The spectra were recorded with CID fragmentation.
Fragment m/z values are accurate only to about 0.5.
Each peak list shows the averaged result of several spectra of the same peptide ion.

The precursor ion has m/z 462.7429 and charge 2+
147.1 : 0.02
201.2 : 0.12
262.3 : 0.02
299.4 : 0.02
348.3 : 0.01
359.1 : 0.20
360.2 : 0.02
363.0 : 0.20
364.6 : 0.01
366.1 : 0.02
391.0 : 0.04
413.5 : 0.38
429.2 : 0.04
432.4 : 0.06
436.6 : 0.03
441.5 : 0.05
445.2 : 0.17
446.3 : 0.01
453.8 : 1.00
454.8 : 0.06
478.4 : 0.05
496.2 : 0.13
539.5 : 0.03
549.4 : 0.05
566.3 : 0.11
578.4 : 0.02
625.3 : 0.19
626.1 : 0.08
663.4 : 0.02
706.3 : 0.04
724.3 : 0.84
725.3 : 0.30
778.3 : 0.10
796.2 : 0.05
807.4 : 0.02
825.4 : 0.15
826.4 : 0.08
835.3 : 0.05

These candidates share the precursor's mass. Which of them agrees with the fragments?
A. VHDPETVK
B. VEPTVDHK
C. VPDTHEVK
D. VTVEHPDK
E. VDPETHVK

D

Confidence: near certain
Interpreted peaks: 147.1 (y1); 201.2 (b2); 359.1 (y3); 360.2 (y3 13C); 363.0 (y6++); 413.5 (y7++); 429.2 (b4); 453.8 (prec-H2O++); 496.2 (y4); 566.3 (b5); 625.3 (y5); 663.4 (b6); 706.3 (y6-H2O); 724.3 (y6); 725.3 (y6 13C); 778.3 (b7); 807.4 (y7-H2O); 825.4 (y7); 826.4 (y7 13C)